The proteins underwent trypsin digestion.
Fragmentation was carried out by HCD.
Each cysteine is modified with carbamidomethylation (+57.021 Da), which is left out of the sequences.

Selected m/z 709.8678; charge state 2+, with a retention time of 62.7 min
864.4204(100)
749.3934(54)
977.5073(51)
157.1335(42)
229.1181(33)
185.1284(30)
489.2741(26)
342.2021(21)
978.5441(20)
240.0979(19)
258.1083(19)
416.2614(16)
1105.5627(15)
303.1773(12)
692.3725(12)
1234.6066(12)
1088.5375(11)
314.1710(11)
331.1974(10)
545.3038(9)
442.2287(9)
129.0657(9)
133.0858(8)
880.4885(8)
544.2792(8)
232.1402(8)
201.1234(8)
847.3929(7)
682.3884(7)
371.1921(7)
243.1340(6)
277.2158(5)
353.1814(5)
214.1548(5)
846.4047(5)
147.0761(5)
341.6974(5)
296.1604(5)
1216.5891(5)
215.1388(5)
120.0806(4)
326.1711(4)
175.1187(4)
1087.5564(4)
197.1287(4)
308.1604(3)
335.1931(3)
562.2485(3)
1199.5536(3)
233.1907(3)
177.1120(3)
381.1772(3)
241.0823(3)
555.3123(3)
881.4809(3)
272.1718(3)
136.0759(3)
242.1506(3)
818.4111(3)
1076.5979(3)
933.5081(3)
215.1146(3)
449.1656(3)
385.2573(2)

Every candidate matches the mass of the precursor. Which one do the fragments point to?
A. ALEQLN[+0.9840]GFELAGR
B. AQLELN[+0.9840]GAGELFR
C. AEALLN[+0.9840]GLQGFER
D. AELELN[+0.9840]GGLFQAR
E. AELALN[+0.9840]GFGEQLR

Best fit: A
b and y ions matched to peaks: 15 for A, 7 for B, 2 for C, 3 for D and 6 for E.

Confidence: 99%
Fragment ions: F immonium at 120.0806; int(AG) at 129.0657; a2 at 157.1335; y1 at 175.1187; b2 at 185.1284; int(LN[+0.9840]-CO) at 201.1234; int(QL-CO) at 214.1548; y2-NH3 at 215.1146; int(LE-CO) at 215.1388; int(LN[+0.9840]) at 229.1181; y2 at 232.1402; int(EQ-H2O) at 240.0979; int(QL) at 242.1506; int(LE) at 243.1340; int(EQ) at 258.1083; b3-H2O at 296.1604; y3 at 303.1773; b3 at 314.1710; int(LEQ-H2O) at 353.1814; int(LEQ) at 371.1921; y4 at 416.2614; b4 at 442.2287; int(N[+0.9840]GFE) at 449.1656; y10-H2O++ at 544.2792; y5 at 545.3038; b5 at 555.3123; y6 at 692.3725; y7 at 749.3934; y8-H2O at 846.4047; y8-NH3 at 847.3929; y8 at 864.4204; y9 at 977.5073; y10-H2O at 1087.5564; y10-NH3 at 1088.5375; y10 at 1105.5627; y11-H2O at 1216.5891; y11 at 1234.6066